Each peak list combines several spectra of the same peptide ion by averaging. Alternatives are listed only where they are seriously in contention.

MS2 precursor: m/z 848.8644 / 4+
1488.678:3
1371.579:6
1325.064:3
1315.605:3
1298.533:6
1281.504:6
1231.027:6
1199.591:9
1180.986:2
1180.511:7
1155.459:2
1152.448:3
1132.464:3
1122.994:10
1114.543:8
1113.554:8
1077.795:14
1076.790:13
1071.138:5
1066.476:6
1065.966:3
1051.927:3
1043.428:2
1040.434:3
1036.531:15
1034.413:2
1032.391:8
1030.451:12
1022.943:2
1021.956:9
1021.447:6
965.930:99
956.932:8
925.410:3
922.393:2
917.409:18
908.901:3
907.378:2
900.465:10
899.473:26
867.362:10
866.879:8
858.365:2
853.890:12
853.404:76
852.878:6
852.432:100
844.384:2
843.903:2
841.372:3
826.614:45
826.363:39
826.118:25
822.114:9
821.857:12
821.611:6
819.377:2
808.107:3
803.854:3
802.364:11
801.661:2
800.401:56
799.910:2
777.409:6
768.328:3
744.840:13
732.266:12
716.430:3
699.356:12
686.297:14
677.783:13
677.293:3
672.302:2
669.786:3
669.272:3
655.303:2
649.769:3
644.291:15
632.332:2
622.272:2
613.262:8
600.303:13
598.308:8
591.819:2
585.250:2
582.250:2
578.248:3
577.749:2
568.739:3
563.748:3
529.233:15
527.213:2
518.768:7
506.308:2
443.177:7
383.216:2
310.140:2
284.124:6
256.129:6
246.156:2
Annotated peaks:
246.156	y2 +AR
383.216	y3 +H
598.308	y5 +SQ
699.356	y6 +T
800.401	y7 +T
899.473	y8 +V
1036.531	y9 +H
518.768	y9^2+
1199.591	y10 +Y
600.303	y10^2+
1488.678	y13 +SSD
744.840	y13^2+
802.364	y14^2+ +D
866.879	y15^2+ +E
578.248	y15^3+
917.409	y16^2+ +T
965.930	y17^2+ +P
644.291	y17^3+
1030.451	y18^2+ +E
1065.966	y19^2+ +A
1122.994	y20^2+ +N
1180.511	y21^2+ +D
1231.027	y22^2+ +T
858.365	y15-NH3^2+
908.901	y16-NH3^2+
956.932	y17-H2O^2+
1021.447	y18-H2O^2+
821.857	b14-H2O^2+
443.177	int PTED
900.465	y8 M+1
1021.956	y18-H2O^2+ M+1
1066.476	y19^2+ M+1
Putative peptide: (carb)-MAEENKWTDNAEPTEDSSDYHVTTSQHAR
Confidence: 0.60
Runners-up: MAEENK(carb)WTDNAEPTEDSSDYHVTTSQHAR (confidence 0.40)
The fragments leave the site open.
Source protein: Translation initiation factor IF-2 (infB, P0A705)
Protein positions: 209-237
Protein's organism: Escherichia coli

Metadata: The sample was sourced from Escherichia coli. Acquired with HCD fragmentation.